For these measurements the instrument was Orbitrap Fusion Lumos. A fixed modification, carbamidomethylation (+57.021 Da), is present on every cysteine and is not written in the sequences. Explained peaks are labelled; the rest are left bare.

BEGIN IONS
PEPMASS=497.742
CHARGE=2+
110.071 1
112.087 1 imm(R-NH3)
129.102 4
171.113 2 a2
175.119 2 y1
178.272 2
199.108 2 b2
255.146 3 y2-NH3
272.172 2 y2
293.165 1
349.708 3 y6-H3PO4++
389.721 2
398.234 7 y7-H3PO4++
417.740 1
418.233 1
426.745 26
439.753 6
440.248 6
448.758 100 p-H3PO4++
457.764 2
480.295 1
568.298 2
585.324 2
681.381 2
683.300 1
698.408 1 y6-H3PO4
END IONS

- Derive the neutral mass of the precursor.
  Computed: 993.469 Da. Method: (m/z − 1.00728) × 2.

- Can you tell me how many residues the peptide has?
  Residue count: 8.

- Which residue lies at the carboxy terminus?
  Arginine, i.e. R.

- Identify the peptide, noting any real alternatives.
  - TPPVT[+79.9663]FPR (strong)

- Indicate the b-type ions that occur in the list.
  b2.